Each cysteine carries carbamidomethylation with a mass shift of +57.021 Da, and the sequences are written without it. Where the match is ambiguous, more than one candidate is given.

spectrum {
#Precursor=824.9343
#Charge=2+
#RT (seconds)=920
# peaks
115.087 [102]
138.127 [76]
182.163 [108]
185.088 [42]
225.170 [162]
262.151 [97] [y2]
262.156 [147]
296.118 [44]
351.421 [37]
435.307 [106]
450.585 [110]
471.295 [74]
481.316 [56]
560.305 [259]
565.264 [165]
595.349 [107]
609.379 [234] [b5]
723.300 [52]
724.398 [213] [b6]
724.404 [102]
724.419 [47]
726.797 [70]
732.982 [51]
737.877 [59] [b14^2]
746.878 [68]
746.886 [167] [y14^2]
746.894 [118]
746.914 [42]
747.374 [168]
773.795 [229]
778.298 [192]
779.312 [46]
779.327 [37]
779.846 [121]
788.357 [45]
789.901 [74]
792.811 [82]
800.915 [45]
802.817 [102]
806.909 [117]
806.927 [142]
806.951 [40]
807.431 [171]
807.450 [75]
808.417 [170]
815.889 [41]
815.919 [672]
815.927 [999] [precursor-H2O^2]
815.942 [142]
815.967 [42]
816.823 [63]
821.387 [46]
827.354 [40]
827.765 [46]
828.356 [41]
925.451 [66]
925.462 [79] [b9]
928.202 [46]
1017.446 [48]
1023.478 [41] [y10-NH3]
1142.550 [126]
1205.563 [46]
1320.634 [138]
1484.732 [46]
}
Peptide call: RIPIEDGSGEVVLSR plus a sodium ion in place of a proton (+21.982 Da), site not determined (prob. 0.40)

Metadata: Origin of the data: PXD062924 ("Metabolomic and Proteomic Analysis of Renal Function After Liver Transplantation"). Sample: Homo sapiens. The sample: run type: pooled QC; method: iterative MS/MS, 8 µl injection, HSA/immunoglobulin depleted. Proteolytic enzyme: trypsin. Fragmentation | CID.